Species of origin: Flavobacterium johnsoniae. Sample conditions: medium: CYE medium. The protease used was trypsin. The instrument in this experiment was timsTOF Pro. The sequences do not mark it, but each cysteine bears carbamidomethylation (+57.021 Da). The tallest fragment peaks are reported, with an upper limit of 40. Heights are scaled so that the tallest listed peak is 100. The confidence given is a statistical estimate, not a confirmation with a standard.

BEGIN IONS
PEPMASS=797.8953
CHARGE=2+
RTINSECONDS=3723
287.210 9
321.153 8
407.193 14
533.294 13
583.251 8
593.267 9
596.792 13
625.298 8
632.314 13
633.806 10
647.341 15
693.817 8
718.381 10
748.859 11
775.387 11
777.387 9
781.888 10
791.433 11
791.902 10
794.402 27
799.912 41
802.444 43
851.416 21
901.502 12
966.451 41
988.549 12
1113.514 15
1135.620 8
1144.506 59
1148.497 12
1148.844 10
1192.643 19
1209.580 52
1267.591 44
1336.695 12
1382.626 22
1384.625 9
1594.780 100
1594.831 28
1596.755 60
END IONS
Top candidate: VIDGPFN[Deamidated]GFNGTVEK 0.99
Mods: deamidation on N7
Formula: C72H107N17O24
Theoretical neutral mass: 1593.7675 Da
Explained intensity: 39%
Bonds covered: 8 of 14
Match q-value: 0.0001
Precursor neutral mass: 1593.776 Da
Annotation: {"prec+": 1594.780, "y12+": 1267.591, "y9+": 966.451, "y7+": 794.402, "y13+": 1382.626, "y8+": 851.416, "y6+": 647.341, "y10+": 1113.514, "y5+": 533.294, "y11-H2O++": 596.792, "y7-NH3+": 777.387, "y12-H2O++": 625.298}